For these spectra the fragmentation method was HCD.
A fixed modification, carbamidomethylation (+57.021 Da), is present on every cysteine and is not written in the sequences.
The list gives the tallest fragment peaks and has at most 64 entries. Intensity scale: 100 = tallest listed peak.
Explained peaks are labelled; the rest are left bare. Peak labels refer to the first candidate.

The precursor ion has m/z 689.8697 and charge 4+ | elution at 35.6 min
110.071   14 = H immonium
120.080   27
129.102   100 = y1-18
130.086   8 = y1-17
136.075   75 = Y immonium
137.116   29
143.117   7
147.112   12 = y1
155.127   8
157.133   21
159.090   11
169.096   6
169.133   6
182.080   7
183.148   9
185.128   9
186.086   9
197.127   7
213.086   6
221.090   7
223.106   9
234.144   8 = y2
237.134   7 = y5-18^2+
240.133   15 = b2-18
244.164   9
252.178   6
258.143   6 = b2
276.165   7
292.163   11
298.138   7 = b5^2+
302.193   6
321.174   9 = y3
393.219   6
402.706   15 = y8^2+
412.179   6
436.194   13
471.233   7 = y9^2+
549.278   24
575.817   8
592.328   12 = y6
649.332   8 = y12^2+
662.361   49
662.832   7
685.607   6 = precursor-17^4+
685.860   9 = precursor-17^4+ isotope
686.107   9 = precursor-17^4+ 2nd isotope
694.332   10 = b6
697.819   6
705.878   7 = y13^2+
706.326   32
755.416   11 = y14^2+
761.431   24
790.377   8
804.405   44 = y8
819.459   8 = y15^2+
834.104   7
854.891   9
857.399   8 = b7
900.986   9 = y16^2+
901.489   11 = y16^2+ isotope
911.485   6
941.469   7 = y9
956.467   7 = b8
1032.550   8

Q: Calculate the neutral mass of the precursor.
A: Mass (neutral) 2755.450 Da, computed as (m/z − 1.00728) × 4.

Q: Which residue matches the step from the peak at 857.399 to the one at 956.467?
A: Subtraction gives 99.068, which matches the residue mass of valine (V) (99.068).

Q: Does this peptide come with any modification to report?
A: Yes. Present: deamidation on Q14.

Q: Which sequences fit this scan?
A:
1) KESYSVYVYKVLKQ[Deamidated]VHPDTGISSK 99%

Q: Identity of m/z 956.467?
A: m/z 956.467 represents b8, namely the first 8 residues (KESYSVYV), charge 1+.

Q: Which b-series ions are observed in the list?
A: b2, b5, b6, b7 and b8.

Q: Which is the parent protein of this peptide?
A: Histone H2B type 1-D (H2BC5, P58876), residues 35 to 58 (other genes whose proteins hold it: 8).

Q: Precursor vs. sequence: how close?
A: Calculated m/z: 689.8681; error: +2.3 ppm.